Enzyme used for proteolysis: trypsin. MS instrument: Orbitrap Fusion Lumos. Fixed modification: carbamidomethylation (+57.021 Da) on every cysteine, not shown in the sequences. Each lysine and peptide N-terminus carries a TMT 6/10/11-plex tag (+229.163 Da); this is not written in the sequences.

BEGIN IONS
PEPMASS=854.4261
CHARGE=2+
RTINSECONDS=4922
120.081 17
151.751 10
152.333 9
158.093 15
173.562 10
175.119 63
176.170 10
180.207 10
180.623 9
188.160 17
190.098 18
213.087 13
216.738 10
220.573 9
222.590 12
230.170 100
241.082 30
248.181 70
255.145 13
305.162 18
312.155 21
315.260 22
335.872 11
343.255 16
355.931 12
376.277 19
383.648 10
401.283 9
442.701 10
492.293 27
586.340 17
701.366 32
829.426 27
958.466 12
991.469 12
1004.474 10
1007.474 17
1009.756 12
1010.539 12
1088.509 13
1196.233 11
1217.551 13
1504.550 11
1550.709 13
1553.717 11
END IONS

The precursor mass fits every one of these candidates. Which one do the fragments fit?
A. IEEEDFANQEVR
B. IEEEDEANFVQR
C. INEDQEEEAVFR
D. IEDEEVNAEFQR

C, which is INEDQEEEAVFR. Matched fragment ions of the b and y series: 2 for A, 2 for B, 8 for C and 2 for D.

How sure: almost certain
Annotation: imm. F at 120.08, y1-NH3 at 158.09, y1 at 175.12, tag ion at 230.17, y2-NH3 at 305.16, a1 at 315.26, b1 at 343.26, y4 at 492.29, b3 at 586.34, b4 at 701.37, b5 at 829.43, b6 at 958.47, y8 at 1007.47